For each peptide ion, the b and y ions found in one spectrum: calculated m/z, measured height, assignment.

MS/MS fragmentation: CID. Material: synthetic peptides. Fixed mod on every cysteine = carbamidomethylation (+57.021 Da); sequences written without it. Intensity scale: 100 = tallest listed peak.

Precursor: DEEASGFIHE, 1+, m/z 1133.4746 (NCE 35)
374.12/2 b3
398.20/12 y3
445.16/3 b4
532.19/1 b5
545.27/5 y4
589.21/6 b6
602.29/12 y5
689.33/21 y6
736.28/25 b7
760.36/27 y7
849.36/25 b8
889.41/21 y8
986.42/100 b9
1018.45/41 y9

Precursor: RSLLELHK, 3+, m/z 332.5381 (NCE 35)
122.57/3 b2++
147.11/10 y1
199.13/17 y3++
235.66/3 b4++
244.14/8 b2
263.65/6 y4++
284.17/9 y2
300.18/3 b5++
320.19/13 y5++
357.22/100 b3
376.74/2 y6++
397.26/35 y3
425.25/12 b7++
470.31/39 b4
526.30/45 y4
599.35/14 b5
639.38/3 y5
712.44/2 b6

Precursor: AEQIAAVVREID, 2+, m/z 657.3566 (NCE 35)
201.09/1 b2
247.13/3 y2
329.15/5 b3
376.17/3 y3
401.23/2 y7++
442.23/6 b4
469.77/13 b9++
493.29/2 y9++
513.27/13 b5
532.27/40 y4
534.30/48 b10++
557.32/5 y10++
584.30/67 b6
590.84/100 b11++
621.84/7 y11++
631.34/27 y5
683.37/16 b7
730.41/16 y6
782.44/21 b8
801.45/18 y7
872.48/12 y8
938.54/22 b9
985.57/3 y9
1067.58/66 b10
1113.63/2 y10

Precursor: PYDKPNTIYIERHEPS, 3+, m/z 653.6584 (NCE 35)
203.10/8 y2
261.12/3 b2
313.16/3 y5++
332.15/1 y3
376.15/8 b3
408.70/1 b7++
434.22/3 y7++
465.24/3 b8++
469.20/2 y4
504.25/4 b4
515.75/4 y8++
546.77/5 b9++
572.29/5 y9++
601.30/15 b5
603.31/3 b10++
622.82/3 y10++
625.31/14 y5
715.34/2 b6
728.36/31 y12++
745.89/3 b12++
754.35/9 y6
792.41/22 y13++
814.41/20 b13++
816.39/8 b7
849.93/42 y14++
867.43/10 y7
878.94/100 b14++
927.46/5 b15++
929.47/6 b8
931.46/19 y15++
1030.50/16 y8
1092.54/3 b9
1334.66/1 b11

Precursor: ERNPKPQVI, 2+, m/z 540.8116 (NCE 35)
231.17/3 y2
286.15/11 b2
341.22/3 y6++
359.23/3 y3
361.70/1 b6++
400.19/25 b3
425.73/7 b7++
456.28/51 y4
475.26/64 b8++
476.29/59 y8++
497.25/6 b4
584.38/3 y5
625.34/100 b5
681.43/11 y6
722.39/3 b6
795.47/5 y7
850.45/6 b7

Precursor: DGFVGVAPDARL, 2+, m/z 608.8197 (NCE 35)
288.20/2 y2
320.12/19 b3
359.24/10 y3
419.19/27 b4
449.26/7 y9++
474.27/3 y4
476.21/10 b5
522.80/7 y10++
543.27/29 b11++
551.31/5 y11++
571.32/79 y5
575.28/48 b6
642.36/100 y6
646.32/35 b7
741.43/16 y7
743.37/2 b8
798.45/96 y8
858.40/5 b9
897.52/15 y9
929.44/4 b10

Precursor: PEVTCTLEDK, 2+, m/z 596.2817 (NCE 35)
227.10/39 b2
262.14/12 y2
326.17/22 b3
391.18/6 y3
427.22/6 b4
504.27/10 y4
587.25/80 b5
605.31/24 y5
688.30/6 b6
765.34/25 y6
801.38/16 b7
866.39/73 y7
930.42/100 b8
965.46/90 y8
1045.45/12 b9
1094.50/18 y9

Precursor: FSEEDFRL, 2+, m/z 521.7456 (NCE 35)
235.11/37 b2
288.20/16 y2
340.17/31 y5++
364.15/9 b3
404.70/10 y6++
435.27/52 y3
448.21/12 y7++
456.20/47 b7++
493.19/50 b4
550.30/39 y4
608.22/25 b5
679.34/56 y5
755.29/3 b6
808.38/100 y6
895.42/27 y7
911.39/6 b7

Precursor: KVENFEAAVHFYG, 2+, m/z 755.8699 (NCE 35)
357.21/2 b3
386.17/3 y3
471.26/1 b4
523.23/22 y4
563.29/96 b10++
618.32/5 b5
622.30/20 y5
636.82/100 b11++
691.82/1 y12++
693.34/6 y6
718.35/42 b12++
747.37/10 b6
764.37/4 y7
818.40/7 b7
889.44/11 b8
893.42/7 y8
988.51/63 b9
1040.48/4 y9
1125.57/21 b10
1154.53/6 y10
1272.64/1 b11
1283.57/10 y11
1382.64/6 y12

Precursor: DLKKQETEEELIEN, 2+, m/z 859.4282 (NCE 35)
357.21/3 b3
375.19/3 y3
485.31/7 b4
486.75/3 b8++
488.27/3 y4
551.27/3 b9++
613.37/9 b5
615.80/10 b10++
617.31/5 y5
672.34/34 b11++
681.33/3 y11++
728.88/57 b12++
742.41/18 b6
745.37/17 y12++
746.36/5 y6
793.40/100 b13++
801.91/40 y13++
843.46/15 b7
875.40/2 y7
972.50/15 b8
976.45/3 y8
1101.54/19 b9
1230.58/18 b10
1233.55/4 y10
1343.67/23 b11
1361.64/6 y11
1456.75/14 b12
1489.74/1 y12